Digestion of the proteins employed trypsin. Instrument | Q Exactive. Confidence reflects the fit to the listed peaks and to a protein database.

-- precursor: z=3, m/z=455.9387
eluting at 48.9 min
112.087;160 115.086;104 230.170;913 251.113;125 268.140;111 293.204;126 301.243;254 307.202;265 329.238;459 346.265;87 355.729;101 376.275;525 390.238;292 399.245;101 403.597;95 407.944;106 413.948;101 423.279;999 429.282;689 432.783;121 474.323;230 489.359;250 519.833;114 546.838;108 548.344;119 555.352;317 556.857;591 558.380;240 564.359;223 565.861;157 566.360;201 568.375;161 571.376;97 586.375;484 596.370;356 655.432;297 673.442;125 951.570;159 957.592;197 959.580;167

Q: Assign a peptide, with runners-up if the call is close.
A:
- (tmt)-VQRPS(ph)LK(tmt) 99%

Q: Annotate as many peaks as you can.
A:
* 376.28 = y1
* 489.36 = y2
* 329.24 = b1
* 307.20 = b3++
* 355.73 = b4++
* 558.38 = y3-H3PO4
* 655.43 = y4-H3PO4
* 596.37 = b3-NH3
* 390.24 = b5-H3PO4++
* 301.24 = a1
* 423.28 = precursor-H3PO4+++
* 112.09 = imm(R-NH3)
* 230.17 = tag ion

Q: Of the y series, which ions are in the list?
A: y1 and y2.

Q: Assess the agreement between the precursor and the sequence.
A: m/z calculated: 455.9388. Resulting error: -0.3 ppm.